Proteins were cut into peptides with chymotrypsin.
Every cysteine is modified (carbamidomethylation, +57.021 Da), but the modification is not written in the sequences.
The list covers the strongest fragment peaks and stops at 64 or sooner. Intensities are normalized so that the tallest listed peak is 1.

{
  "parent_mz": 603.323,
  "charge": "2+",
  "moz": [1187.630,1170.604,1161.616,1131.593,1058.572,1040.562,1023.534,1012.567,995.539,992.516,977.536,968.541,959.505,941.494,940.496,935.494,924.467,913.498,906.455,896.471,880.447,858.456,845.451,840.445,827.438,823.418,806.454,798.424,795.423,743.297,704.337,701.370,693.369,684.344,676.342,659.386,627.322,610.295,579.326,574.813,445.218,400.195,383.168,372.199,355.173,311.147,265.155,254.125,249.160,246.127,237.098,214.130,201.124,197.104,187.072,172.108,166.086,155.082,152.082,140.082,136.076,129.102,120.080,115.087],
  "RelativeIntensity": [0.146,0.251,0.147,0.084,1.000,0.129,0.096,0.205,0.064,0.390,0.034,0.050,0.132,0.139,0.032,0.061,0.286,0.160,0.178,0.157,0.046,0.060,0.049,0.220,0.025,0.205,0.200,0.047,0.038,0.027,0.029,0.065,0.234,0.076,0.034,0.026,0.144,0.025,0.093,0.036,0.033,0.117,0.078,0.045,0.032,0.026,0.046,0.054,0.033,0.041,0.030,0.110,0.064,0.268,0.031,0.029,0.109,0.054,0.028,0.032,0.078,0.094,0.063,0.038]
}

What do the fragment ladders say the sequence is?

Precursor record: m/z 603.323 | charge 2+ | neutral mass 1204.631 Da.

With water plus a proton (19.018) as the starting point, the y ladder from the C-terminus reads:
y1 166.086: +147.068 = F
y2 265.155: +99.069 = V
y(n) 579.326: +314.171 = a gap that could be K + W
y(n) 693.369: +114.043 = N
y(n) 806.454: +113.085 = L/I
y(n) 935.494: +129.040 = E
y(n) 992.516: +57.022 = G
What is left from the last y ion to MH+: 213.12 = a gap that could be G + R, or N + V

b ions read from the N-terminal end; the starting point is a proton (1.007):
b2 214.130: +213.123 = a gap that could be G + R, or N + V
b(n) 400.195: +186.065 = a gap that could be W, or A + D, or E + G
b(n) 627.322: +227.127 = a gap that could be A + R, or L/I + N, or Q + V
b(n) 684.344: +57.022 = G
b(n) 840.445: +156.101 = R
b(n) 941.494: +101.049 = T
b(n) 1040.562: +99.068 = V
Gap between the last b ion and the whole peptide (MH+, less water): 147.07 = F

Putting the steps together: [213.123]GELNGRTVF. This is not a full sequence. L = Leu or Ile.

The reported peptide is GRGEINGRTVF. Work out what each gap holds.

213.123: GR, 213.123 by calculation
The whole peptide comes to 1204.631 Da, against 1204.631 measured.

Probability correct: 0.99
Peak labels: 166.086 y1; 265.155 y2; 579.326 y5; 693.369 y6; 806.454 y7; 935.494 y8; 992.516 y9; 574.813 y10^2; 214.130 b2; 400.195 b4; 627.322 b6; 684.344 b7; 840.445 b8; 941.494 b9; 1040.562 b10; 676.342 y6-NH3; 1131.593 y10-NH3; 197.104 b2-NH3; 254.125 b3-NH3; 383.168 b4-NH3; 610.295 b6-NH3; 823.418 b8-NH3; 924.467 b9-NH3; 1023.534 b10-NH3; 372.199 a4; 913.498 a9; 1012.567 a10; 187.072 int GE; 201.124 int TV; 120.080 F immonium